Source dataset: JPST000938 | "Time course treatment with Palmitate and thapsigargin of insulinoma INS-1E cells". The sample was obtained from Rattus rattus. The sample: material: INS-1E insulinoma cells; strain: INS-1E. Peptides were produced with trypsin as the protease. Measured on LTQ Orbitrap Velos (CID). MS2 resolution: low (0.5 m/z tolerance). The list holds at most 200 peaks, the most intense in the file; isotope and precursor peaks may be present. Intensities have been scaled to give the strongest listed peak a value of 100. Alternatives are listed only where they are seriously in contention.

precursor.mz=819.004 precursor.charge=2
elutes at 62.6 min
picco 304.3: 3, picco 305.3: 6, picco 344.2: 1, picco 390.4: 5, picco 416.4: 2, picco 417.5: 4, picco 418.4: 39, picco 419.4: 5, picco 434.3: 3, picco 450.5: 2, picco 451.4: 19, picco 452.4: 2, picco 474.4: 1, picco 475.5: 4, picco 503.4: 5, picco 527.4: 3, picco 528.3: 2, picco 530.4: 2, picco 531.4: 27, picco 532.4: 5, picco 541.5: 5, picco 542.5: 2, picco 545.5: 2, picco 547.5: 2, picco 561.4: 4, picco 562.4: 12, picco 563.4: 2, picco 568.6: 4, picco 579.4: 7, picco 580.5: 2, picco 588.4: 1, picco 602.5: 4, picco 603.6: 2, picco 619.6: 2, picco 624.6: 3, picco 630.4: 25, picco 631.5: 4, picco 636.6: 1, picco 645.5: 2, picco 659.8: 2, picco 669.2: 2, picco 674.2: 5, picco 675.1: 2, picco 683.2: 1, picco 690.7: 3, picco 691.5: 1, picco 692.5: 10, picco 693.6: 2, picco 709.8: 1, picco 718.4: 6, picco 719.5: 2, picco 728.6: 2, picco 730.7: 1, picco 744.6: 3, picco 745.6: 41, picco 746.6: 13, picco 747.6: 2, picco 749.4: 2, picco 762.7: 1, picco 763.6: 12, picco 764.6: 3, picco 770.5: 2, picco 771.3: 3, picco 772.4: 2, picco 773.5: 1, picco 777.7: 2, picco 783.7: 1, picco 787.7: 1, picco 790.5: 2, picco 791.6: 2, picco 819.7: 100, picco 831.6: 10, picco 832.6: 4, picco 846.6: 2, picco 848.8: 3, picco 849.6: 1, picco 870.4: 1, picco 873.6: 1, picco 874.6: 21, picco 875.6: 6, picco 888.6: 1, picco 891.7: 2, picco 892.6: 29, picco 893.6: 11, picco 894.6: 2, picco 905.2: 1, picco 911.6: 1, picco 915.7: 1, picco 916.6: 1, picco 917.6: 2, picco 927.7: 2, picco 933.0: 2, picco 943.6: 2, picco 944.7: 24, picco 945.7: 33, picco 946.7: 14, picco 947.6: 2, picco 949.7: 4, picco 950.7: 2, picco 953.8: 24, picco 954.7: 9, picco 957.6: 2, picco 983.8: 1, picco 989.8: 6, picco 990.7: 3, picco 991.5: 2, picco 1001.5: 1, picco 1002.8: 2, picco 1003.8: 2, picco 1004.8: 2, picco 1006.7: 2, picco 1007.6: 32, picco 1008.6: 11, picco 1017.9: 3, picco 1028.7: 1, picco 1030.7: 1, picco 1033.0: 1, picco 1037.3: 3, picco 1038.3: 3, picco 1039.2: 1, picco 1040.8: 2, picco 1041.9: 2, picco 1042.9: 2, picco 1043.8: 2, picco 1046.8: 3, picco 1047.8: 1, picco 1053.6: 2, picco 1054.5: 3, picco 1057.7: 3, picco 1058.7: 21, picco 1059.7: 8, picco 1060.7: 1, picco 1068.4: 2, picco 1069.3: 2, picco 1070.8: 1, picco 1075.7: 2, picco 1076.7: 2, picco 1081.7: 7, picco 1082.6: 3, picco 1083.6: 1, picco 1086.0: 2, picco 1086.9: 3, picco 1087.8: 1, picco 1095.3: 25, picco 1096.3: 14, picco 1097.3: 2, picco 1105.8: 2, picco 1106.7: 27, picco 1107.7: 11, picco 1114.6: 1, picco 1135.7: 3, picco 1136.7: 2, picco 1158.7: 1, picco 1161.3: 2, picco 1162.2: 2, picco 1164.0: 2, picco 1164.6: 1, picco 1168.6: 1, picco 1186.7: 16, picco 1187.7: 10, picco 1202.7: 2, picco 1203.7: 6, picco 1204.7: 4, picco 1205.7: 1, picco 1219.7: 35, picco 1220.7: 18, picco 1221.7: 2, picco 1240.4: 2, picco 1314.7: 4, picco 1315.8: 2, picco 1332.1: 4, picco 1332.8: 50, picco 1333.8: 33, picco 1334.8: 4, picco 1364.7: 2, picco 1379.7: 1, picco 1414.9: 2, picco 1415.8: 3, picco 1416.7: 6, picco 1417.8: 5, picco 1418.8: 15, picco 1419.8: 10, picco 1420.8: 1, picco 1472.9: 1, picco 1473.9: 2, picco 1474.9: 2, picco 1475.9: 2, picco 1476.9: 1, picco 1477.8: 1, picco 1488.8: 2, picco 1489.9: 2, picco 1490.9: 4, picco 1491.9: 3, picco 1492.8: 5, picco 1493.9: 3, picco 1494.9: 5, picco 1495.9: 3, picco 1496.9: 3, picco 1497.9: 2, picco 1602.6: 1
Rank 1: (itraq8)-LLVDEAIQK(itraq8) (99%)
Mods: an iTRAQ 8-plex tag on the N-terminus and an iTRAQ 8-plex tag on K9; Theoretical neutral mass: 1636.0021 Da; Explained intensity: 45%; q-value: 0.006; Source protein: Serine--tRNA ligase, cytoplasmic (Sars1, Q6P799)
Peaks accounted for: [(390.4, "a_1"), (418.4, "b_1"), (419.4, "b_1+i"), (434.3, "y_1-NH3"), (451.4, "y_1"), (452.4, "y_1+i"), (503.4, "a_2"), (531.4, "b_2"), (532.4, "b_2+i"), (561.4, "y_2-H2O"), (562.4, "y_2-NH3"), (563.4, "y_2-NH3+i"), (579.4, "y_2"), (580.5, "y_2+i"), (602.5, "a_3"), (630.4, "b_3"), (631.5, "b_3+i"), (692.5, "y_3"), (693.6, "y_3+i"), (745.6, "b_4"), (763.6, "y_4"), (764.6, "y_4+i"), (874.6, "b_5"), (892.6, "y_5"), (893.6, "y_5+i"), (927.7, "b_6-H2O"), (945.7, "b_6"), (946.7, "b_6+i"), (1007.6, "y_6"), (1008.6, "y_6+i"), (1040.8, "b_7-H2O"), (1058.7, "b_7"), (1059.7, "b_7+i"), (1106.7, "y_7"), (1107.7, "y_7+i"), (1186.7, "b_8"), (1187.7, "b_8+i"), (1202.7, "y_8-NH3"), (1219.7, "y_8"), (1220.7, "y_8+i")]